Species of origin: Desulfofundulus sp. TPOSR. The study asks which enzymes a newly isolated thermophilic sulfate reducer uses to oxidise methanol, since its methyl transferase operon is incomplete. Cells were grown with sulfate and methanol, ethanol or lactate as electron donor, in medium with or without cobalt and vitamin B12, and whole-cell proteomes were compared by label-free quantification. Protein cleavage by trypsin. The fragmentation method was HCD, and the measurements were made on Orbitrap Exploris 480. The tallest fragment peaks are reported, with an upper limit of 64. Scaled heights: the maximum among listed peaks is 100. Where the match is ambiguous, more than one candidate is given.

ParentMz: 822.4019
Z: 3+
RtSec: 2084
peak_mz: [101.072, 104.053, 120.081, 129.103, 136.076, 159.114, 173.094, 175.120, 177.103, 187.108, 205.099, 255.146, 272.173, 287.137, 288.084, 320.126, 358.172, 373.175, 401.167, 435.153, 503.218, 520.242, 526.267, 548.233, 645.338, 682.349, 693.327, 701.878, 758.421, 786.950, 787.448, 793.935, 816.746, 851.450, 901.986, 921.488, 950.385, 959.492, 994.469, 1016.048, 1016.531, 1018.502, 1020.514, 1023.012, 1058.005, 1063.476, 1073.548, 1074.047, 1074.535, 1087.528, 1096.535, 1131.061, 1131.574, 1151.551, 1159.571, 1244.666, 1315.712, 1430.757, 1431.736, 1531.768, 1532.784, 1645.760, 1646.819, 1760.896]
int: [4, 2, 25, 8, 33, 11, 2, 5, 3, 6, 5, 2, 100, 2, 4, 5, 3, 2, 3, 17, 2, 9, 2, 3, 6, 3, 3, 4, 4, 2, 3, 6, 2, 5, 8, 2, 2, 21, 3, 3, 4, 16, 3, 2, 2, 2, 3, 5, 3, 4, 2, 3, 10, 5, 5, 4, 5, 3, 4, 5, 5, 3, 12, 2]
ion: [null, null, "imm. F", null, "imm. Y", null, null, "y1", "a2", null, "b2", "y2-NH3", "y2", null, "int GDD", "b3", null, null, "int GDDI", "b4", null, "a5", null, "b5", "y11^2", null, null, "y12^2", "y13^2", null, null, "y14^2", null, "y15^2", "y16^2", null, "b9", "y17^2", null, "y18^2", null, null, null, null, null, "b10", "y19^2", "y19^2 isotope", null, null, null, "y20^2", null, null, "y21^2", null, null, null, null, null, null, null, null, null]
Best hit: FGDDIDTDAIIPARYLNTSDPR (strong)
Modified residues: none
Calculated mass: 2464.1870 Da
Error: -1.3 ppm
Matched intensity: 65%
Bonds covered: 13 of 21
Protein: 3-isopropylmalate dehydratase small subunit (leuD, A0A1M6E4X9)
Residues: 11-32
Observed mass: 2464.184 Da
Stretches of unproven order: P12-D20